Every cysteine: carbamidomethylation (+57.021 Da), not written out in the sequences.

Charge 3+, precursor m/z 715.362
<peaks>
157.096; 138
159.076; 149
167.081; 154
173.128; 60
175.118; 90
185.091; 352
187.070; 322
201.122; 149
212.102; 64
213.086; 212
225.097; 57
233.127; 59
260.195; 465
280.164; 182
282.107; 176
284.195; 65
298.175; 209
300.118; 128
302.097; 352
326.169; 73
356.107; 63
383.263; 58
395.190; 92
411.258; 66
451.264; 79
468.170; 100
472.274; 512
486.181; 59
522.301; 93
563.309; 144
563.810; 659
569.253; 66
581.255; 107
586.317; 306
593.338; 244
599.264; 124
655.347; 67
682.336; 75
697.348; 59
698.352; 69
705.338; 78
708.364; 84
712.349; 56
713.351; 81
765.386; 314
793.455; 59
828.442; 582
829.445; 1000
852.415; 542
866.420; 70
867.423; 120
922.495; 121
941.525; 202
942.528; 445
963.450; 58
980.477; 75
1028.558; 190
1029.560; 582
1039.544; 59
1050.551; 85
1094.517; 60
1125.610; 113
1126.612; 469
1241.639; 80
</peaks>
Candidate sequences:
* LGLVSHSVEQNQSGDAAYLR 99%
Modifications: none
Molecular formula: C91H146N28O32
Monoisotopic mass: 2143.0658 Da
Backbone bonds with an ion: 13 of 19
Protein: AU RNA binding protein/enoyl-CoA hydratase (AUH, A0A671Y2S1)
Residues: 241-260
Order not fixed by the main ion series: L1-L3, S5-V8, Y18-L19
Peak labels:
y(8) 852.415
y(7) 765.386
y(5) 593.338
b(9) 922.495
y(4) 522.301
y(1) 175.118
b(10) 1050.551
y(6) 708.364
y(3) 451.264
y(9) 980.477
b(3) 284.195
y(10) 1094.517
b(8) 793.455
y(9)-NH3 963.450
b(4) 383.263
Further peaks fit a co-eluting peptide: ADDPSLLENPDIK (2+), giving b(2) 187.070, y(2) 260.195, b(3) 302.097, y(4) 472.274, b(5) 486.181, y(5) 586.317, b(6) 599.264, b(7) 712.349, y(7) 828.442, y(8) 941.525, y(9) 1028.558, y(10) 1125.610

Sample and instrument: Taxonomy: Sparus aurata. Sample conditions: material: skin mucus; treatment: hypoxia. Proteolytic enzyme: trypsin. What were the spectra measured on? Q Exactive.